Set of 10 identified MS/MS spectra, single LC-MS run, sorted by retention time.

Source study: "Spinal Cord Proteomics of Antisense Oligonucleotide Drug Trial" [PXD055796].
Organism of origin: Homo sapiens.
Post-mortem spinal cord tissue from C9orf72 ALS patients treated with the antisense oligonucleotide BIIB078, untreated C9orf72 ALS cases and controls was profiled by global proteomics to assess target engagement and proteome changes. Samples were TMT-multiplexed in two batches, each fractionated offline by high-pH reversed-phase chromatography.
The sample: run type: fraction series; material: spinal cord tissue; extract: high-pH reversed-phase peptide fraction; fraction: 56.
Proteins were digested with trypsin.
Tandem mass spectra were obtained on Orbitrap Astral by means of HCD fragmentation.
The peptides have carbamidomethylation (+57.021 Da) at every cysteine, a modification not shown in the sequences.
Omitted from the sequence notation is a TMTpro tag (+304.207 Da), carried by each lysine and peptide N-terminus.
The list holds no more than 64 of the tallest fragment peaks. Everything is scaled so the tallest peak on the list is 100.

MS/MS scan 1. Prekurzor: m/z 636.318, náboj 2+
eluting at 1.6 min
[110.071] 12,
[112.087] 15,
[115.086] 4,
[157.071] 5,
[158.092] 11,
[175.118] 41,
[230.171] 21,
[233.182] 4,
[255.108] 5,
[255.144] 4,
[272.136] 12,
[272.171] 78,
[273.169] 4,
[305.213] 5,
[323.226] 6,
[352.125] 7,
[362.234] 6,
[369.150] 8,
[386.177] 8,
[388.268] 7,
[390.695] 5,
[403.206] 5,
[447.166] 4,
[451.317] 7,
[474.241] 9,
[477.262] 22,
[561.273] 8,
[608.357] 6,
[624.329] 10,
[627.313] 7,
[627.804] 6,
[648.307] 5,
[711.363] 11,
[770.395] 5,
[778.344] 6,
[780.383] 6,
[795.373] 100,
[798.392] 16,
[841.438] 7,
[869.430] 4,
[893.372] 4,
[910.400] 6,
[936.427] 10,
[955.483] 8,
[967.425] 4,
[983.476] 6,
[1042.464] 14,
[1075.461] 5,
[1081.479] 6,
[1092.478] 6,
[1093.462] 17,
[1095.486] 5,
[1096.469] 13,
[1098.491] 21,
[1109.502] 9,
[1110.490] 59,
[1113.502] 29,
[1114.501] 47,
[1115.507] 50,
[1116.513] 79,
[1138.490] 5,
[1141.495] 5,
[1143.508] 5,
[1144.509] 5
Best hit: GDFSSANNR (99%)
Identified fragments: {"y7": 795.373, "y1": 175.118, "b2": 477.262, "b5": 798.392, "immonium R-17": 112.087, "y2-17": 272.136, "y1-17": 158.092, "b4": 711.363, "b3": 624.329, "y4": 474.241, "y5": 561.273, "a7": 955.483, "y3-17": 386.177, "a6": 841.438, "parent-18^2": 627.313, "y7-17": 778.344, "b5-18": 780.383, "y8": 910.400, "b1": 362.234, "b7": 983.476, "parent-17^2": 627.804, "y6": 648.307, "y3": 403.206, "intact tag": 305.213, "a5": 770.395, "b6": 869.430, "y8-17": 893.372}

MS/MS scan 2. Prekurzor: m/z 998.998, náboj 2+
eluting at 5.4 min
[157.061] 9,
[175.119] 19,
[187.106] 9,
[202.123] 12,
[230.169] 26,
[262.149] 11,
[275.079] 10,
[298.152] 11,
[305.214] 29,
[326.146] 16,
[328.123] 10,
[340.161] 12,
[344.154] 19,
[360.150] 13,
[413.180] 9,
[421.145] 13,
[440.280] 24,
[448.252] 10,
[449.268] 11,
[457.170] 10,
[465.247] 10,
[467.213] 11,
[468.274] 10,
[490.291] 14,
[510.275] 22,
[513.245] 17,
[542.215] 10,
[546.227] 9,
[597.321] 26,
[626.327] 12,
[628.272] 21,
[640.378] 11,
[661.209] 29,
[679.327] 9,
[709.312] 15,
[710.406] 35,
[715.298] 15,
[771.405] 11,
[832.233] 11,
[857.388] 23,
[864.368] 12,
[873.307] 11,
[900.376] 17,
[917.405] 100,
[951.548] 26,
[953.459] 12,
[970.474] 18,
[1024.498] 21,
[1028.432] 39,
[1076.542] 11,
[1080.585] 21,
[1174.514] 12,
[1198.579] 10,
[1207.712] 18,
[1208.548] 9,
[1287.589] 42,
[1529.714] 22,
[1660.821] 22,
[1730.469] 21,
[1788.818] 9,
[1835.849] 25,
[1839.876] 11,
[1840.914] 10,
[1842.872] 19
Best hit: YELLQEPGGGGSGGESR (99%)
Identified fragments: {"y11": 917.405, "y14": 1287.589, "y12-18": 1028.432, "b3": 710.406, "intact tag": 305.214, "b5": 951.548, "b2": 597.321, "a1": 440.280, "y16": 1529.714, "b6": 1080.585, "y1": 175.119, "y11-17": 900.376, "internal PGGGG": 326.146, "y13": 1174.514, "y2": 262.149, "b1": 468.274, "internal PGGGGS": 413.180}

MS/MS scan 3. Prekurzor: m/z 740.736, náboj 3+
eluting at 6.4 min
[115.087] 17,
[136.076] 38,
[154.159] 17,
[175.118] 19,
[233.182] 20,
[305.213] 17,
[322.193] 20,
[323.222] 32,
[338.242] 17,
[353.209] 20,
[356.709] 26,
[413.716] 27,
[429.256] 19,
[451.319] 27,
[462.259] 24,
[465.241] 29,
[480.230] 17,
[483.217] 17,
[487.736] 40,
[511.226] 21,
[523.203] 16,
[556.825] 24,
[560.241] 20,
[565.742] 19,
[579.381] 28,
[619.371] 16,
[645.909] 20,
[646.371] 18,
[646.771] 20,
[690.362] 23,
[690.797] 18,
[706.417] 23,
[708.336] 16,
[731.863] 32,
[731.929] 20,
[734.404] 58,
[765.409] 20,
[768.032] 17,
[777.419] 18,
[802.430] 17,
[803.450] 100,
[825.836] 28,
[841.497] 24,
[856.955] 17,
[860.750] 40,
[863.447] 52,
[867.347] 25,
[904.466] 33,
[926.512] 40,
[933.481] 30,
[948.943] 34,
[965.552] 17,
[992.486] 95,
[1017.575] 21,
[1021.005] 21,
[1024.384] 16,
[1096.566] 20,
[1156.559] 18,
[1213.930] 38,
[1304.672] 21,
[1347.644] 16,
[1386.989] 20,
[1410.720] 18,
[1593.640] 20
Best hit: SNLDEEVNVIPPHTPVR (90%)
Identified fragments: {"y7": 803.450, "b6": 992.486, "b4": 734.404, "b5": 863.447, "y10-17^2": 556.825, "b9": 1304.672, "y1": 175.118, "intact tag": 305.213, "b3": 619.371}

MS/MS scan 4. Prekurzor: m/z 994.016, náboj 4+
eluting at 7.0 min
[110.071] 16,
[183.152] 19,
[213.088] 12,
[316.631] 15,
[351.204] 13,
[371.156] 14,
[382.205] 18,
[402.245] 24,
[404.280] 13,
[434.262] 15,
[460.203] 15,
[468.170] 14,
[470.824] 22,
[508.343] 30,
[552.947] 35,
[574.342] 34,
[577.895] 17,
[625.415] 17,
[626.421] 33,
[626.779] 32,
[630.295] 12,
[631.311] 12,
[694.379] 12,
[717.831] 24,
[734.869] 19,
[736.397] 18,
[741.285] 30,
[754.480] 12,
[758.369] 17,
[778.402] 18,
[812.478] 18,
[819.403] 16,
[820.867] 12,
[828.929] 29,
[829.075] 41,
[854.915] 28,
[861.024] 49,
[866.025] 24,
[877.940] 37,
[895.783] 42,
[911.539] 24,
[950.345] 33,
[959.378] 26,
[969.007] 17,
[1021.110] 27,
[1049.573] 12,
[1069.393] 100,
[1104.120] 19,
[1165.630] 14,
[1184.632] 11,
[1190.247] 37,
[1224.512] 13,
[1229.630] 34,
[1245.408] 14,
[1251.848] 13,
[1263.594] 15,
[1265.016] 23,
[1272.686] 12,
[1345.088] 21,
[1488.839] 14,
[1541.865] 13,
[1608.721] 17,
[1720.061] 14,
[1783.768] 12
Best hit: EEGDASEDSPLSSASSQAVTPDEQPTLGKK (90%)
Identified fragments: {"y10^2": 861.024, "y10^3": 574.342, "y6^2": 626.421, "y11^2": 911.539, "y3^2": 470.824, "y15^2": 1104.120, "y9^2": 812.478, "y5^2": 577.895, "b13": 1608.721, "b1": 434.262, "b9": 1224.512, "y6": 1251.848}

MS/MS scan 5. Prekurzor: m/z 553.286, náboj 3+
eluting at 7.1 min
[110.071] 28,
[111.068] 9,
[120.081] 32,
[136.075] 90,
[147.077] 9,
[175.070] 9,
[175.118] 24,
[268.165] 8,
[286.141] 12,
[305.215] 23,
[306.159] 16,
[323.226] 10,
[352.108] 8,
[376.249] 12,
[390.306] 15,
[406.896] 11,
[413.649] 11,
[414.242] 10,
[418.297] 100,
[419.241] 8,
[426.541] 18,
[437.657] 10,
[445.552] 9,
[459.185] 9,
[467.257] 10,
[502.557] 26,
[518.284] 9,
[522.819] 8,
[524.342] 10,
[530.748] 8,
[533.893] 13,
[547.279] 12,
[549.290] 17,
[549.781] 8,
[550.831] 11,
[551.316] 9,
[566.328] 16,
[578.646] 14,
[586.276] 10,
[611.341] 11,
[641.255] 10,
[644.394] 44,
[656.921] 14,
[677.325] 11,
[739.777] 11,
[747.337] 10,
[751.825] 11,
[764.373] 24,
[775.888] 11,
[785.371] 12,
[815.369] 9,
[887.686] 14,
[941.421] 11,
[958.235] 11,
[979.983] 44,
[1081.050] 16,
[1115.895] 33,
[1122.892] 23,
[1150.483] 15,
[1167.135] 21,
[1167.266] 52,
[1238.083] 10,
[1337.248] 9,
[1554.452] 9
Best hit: LPEYSSEEIMR (99%)
Identified fragments: {"b1": 418.297, "immonium Y": 136.075, "b3": 644.394, "y1": 175.118, "intact tag": 305.215, "y2": 306.159, "a1": 390.306, "parent-18^3": 547.279, "y5": 677.325, "y6-17": 747.337, "y3": 419.241}

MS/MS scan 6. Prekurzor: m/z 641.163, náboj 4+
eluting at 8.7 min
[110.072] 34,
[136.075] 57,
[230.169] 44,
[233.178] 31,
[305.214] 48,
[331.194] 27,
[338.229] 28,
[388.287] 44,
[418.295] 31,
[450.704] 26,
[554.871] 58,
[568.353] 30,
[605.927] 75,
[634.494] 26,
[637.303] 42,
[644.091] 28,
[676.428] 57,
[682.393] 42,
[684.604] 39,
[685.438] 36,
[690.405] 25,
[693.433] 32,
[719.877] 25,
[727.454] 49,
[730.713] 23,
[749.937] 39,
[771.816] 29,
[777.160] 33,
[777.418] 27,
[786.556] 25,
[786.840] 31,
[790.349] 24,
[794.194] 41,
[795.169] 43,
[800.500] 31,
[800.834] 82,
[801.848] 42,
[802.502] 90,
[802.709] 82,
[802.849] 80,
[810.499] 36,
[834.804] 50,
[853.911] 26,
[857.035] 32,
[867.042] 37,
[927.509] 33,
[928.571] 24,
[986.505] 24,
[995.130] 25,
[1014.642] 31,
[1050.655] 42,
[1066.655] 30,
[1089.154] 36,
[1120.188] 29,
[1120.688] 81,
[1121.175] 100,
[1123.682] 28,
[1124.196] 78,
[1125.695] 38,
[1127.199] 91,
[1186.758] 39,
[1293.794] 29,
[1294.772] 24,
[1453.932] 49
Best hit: ITRPLLLLNDKPAGK (90%)
Identified fragments: {"y5^2": 554.871, "y4": 676.428, "b10": 1453.932, "b10^2": 727.454, "intact tag": 305.214, "b13^3": 685.438, "b1": 418.295, "b3^2": 338.229}

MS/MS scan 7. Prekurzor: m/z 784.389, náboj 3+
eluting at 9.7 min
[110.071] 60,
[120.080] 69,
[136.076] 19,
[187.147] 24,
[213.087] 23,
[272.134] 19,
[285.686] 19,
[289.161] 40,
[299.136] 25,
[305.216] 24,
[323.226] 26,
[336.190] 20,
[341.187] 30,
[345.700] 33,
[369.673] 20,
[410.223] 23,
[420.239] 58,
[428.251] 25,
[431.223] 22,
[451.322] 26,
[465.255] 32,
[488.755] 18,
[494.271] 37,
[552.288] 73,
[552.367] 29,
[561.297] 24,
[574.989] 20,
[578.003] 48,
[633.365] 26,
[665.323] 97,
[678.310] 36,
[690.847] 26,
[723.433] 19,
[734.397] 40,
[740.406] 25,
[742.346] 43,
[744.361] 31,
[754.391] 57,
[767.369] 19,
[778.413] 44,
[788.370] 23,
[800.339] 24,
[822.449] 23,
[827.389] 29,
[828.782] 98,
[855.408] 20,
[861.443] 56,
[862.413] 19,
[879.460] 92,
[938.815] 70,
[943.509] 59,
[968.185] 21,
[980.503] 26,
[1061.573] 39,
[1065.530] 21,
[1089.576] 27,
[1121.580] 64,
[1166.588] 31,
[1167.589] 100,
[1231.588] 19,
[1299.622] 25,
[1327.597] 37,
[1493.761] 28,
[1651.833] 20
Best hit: DMNLTLEPEIM[Oxidation]PAATDNR (90%)
Identified fragments: {"b3": 665.323, "b5": 879.460, "b7": 1121.580, "b1": 420.239, "b5-18": 861.443, "b4": 778.413, "y2": 289.161, "y7": 744.361, "intact tag": 305.216, "y2-17": 272.134}

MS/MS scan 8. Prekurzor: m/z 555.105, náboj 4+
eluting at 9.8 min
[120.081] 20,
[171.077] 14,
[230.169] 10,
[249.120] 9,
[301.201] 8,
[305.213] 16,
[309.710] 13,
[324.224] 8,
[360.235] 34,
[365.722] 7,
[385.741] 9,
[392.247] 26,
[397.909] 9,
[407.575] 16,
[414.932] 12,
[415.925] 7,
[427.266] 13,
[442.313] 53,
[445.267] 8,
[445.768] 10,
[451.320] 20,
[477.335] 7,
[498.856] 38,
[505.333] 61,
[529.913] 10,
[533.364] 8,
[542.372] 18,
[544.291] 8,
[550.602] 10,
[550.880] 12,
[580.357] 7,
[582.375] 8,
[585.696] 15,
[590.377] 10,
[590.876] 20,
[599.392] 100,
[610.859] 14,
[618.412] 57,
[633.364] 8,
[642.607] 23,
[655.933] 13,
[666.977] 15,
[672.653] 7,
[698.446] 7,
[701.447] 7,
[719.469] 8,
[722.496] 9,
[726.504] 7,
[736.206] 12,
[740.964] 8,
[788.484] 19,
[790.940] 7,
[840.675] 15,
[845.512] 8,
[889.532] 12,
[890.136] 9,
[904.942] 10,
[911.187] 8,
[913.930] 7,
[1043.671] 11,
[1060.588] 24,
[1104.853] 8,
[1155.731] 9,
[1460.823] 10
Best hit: SLLTSTINSIKK (99%)
Identified fragments: {"y5^2": 599.392, "b2": 505.333, "b3": 618.412, "y2^2": 442.313, "y3^2": 498.856, "b1": 392.247, "y5-17^2": 590.876, "y1": 451.320, "b5-18": 788.484, "y4^2": 542.372, "intact tag": 305.213, "y6^2": 655.933, "b6-18": 889.532, "parent-18^4": 550.602, "y8-18^2": 740.964, "b4": 719.469, "y4-18^2": 533.364, "b4-18": 701.447, "a2": 477.335}

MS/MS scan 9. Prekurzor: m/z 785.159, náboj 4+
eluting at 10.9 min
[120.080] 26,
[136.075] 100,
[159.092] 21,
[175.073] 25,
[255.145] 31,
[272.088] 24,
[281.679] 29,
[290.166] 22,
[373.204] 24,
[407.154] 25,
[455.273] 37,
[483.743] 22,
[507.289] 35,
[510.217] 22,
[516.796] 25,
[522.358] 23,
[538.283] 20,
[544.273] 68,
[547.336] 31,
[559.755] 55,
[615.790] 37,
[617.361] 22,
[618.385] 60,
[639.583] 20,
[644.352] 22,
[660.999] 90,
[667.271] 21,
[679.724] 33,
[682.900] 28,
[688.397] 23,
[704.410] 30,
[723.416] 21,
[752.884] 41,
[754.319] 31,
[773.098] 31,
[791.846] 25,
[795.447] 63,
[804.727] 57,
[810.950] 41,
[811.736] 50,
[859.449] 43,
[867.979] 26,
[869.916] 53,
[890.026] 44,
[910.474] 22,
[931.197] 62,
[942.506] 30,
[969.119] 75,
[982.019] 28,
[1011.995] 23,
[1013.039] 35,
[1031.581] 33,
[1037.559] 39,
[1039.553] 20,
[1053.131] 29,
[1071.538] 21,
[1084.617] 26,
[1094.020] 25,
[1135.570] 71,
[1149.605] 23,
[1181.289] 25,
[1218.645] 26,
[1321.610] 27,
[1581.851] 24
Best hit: LEASYSDSPPGEEDLLVHVAEGSK (90%)
Identified fragments: {"immonium Y": 136.075, "y19^2": 1135.570, "y5": 795.447, "y20^3": 811.736, "y7-18^2": 507.289, "y7": 1031.581, "b2": 547.336, "y15^2": 942.506, "y16-18^2": 982.019, "internal PPGEE": 510.217}

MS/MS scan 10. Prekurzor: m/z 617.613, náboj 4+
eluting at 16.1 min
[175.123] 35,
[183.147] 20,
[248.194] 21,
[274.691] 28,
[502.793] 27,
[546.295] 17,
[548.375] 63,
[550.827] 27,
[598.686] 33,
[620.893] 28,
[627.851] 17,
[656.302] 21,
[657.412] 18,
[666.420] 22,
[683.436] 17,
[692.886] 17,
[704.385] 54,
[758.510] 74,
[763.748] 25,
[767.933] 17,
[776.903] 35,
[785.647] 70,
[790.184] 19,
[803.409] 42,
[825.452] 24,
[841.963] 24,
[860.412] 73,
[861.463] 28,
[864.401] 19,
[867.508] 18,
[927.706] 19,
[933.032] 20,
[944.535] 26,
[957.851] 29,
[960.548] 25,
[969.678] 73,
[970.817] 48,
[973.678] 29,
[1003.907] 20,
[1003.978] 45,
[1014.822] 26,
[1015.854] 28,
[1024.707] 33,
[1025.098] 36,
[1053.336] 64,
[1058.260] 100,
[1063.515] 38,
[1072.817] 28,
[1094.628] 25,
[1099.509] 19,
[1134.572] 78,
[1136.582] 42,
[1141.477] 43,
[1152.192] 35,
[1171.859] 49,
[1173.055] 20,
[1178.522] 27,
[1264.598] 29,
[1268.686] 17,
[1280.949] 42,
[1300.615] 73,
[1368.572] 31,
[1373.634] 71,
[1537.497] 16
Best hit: LFEMVLGPAAYNVPLPK (90%)
Identified fragments: {"y4": 758.510, "y2": 548.375, "y2^2": 274.691, "b7": 1094.628, "b4": 825.452, "a3": 666.420}